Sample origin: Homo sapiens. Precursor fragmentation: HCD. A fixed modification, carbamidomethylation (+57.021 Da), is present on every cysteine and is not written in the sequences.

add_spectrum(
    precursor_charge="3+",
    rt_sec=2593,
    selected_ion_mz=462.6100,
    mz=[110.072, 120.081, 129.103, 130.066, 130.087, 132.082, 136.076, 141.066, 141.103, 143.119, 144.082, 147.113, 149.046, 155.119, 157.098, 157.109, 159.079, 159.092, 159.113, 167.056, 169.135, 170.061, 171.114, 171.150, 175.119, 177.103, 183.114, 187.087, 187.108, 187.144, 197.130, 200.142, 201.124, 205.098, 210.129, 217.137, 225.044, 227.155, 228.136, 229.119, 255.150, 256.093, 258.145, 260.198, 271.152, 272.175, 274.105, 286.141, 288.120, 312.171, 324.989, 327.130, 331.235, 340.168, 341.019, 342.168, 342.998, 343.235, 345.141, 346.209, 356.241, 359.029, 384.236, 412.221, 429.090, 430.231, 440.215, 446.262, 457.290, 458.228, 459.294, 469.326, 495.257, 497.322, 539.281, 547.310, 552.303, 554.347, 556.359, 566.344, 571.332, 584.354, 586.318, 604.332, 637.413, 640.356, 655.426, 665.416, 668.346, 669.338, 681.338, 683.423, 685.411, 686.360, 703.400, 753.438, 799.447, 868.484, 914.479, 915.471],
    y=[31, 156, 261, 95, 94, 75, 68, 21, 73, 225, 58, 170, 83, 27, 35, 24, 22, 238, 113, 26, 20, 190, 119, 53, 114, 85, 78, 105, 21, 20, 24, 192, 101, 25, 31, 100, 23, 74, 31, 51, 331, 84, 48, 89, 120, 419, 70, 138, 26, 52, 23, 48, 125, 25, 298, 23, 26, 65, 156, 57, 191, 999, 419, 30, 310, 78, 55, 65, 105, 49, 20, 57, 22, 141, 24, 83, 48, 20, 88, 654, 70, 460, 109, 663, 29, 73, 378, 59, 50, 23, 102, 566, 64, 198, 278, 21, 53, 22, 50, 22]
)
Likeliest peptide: RNILSVVGTDALK
Estimated confidence: 99%
Runners-up: nothing close
Formula: C60H108N18O19; Calculated mass: 1384.8038 Da; Cleavages seen: 11 of 12; From protein: U4/U6 small nuclear ribonucleoprotein Prp4 (PRPF4, O43172); Location: 134-146; Protein's organism: Homo sapiens; Neutral mass: 1384.808 Da; Order not shown by the fragments: R1-N2
What each peak is: 129.103 -> y1-18, 130.087 -> y1-17, 147.113 -> y1, 256.093 -> internal-GTD-18, 258.145 -> internal-VGT, 260.198 -> y2, 271.152 -> b2, 274.105 -> internal-GTD, 288.120 -> internal-TDA, 331.235 -> y3, 345.141 -> internal-GTDA, 356.241 -> a3, 384.236 -> b3, 446.262 -> y4, 469.326 -> a4, 497.322 -> b4, 547.310 -> y5, 556.359 -> a5, 566.344 -> b5-18, 584.354 -> b5, 586.318 -> y6-18, 604.332 -> y6, 655.426 -> a6, 665.416 -> b6-18, 683.423 -> b6, 703.400 -> y7